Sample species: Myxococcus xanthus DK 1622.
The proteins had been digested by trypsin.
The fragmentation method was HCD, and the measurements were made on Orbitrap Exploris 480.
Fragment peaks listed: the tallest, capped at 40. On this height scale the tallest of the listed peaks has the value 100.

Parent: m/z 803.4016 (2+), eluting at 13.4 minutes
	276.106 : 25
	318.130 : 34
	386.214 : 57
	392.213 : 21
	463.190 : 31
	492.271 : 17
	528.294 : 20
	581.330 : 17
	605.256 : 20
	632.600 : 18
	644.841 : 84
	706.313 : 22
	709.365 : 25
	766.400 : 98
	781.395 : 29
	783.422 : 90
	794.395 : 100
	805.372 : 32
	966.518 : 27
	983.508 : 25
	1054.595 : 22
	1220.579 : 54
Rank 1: STEYAATVPSGRPGGR (prob. 90%)
Chemical formula: C67H108N22O24
Calculated mass: 1604.7907 Da
Share of listed intensity explained: 76%
Bond coverage: 5 of 15
Protein match: Serine/threonine-protein kinase pkn6 (pkn6, P54738)
Position in protein: 467-482
Measured neutral mass: 1604.789 Da
Stretches of unproven order: S1-T2, Y4-A6, T7-V8, P9-R12, P13-R16
Annotation: y4 386.214; y8 783.422; y8++ 392.213; y10++ 492.271; y13++ 644.841; y14++ 709.365; b3 318.130; b12 1220.579; y8-NH3 766.400; y10-NH3 966.518; b6-H2O 605.256; b8-H2O 805.372; precursor-H2O++ 794.395